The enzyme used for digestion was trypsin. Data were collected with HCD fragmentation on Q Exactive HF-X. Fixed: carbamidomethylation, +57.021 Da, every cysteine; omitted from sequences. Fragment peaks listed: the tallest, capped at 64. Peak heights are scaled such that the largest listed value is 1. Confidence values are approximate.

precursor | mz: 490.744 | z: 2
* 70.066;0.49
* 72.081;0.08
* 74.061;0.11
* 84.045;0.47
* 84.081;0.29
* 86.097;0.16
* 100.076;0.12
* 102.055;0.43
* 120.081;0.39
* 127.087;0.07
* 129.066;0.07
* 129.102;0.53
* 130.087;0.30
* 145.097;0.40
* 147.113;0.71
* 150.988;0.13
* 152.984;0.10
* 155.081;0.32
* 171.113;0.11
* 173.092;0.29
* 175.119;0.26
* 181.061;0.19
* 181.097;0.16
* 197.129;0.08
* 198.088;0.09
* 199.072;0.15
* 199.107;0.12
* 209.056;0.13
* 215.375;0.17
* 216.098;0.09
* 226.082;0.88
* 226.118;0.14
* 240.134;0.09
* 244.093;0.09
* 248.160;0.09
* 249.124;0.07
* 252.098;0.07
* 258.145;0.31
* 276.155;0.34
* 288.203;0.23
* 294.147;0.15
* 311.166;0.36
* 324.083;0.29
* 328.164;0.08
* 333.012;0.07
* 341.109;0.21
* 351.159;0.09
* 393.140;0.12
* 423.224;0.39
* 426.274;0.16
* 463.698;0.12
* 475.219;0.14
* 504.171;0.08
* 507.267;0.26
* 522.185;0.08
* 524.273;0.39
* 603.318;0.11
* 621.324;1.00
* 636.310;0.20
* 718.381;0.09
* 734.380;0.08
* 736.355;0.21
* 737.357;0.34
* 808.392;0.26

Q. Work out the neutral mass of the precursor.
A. 979.473 Da; that is (m/z − 1.00728) times 2.

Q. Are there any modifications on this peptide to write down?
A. Negative.

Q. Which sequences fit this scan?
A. ATATEFNAR
Match confidence: very strong

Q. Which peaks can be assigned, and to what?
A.
immonium T 74.061
immonium E-H2O 84.045
immonium E 102.055
immonium F 120.081
a2 145.097
b2-H2O 155.081
b2 173.092
y1 175.119
b3-H2O 226.118
y4 507.267
y5 636.310
y6 737.357
y7 808.392

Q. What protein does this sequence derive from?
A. glutamate dehydrogenase (NADP(+)) (GDH1, D8LK56), residues 494 to 502.

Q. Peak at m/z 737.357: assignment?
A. m/z 737.357 is due to y6, that is, the last 6 residues (TEFNAR), charge 1+.

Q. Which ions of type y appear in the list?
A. y1, y4, y5, y6 and y7.

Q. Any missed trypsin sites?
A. It has none.